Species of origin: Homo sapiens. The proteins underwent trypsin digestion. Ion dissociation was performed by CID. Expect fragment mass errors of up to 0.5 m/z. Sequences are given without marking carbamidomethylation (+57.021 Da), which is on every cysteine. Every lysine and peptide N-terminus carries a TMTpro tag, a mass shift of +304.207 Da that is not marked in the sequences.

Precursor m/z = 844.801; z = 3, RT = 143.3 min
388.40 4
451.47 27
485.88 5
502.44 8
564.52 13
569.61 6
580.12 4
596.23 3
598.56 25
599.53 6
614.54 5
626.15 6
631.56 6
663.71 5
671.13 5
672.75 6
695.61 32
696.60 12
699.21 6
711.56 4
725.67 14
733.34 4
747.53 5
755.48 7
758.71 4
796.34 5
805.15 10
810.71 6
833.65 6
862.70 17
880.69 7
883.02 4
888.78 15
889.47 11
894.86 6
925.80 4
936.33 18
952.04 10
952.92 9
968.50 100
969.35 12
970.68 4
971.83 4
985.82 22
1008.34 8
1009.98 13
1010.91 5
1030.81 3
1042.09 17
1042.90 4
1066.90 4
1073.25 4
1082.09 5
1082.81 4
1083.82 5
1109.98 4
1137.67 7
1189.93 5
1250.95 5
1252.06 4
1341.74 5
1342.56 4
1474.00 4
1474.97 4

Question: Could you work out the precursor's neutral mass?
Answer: Applying (m/z − 1.00728) × 3 yields 2531.381 Da.

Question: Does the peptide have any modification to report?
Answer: None.

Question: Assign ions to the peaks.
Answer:
m/z 451.47: y1 +K
m/z 598.56: y2 +F
m/z 711.56: y3 +L
m/z 1083.82: y6 +EEN
m/z 880.69: b5
m/z 1250.95: b8 +QEI
m/z 626.15: b8++
m/z 725.67: b10++ +QA
m/z 968.50: b14++
m/z 862.70: b5-H2O
m/z 599.53: y2 13C
m/z 1252.06: b8 13C

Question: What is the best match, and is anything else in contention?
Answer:
- DLYAIQEIQAEENLFK - 99%

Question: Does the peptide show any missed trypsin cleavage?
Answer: No site was missed.

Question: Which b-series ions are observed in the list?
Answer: b5, b8, b10 and b14.

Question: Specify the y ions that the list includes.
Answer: y1, y2, y3 and y6.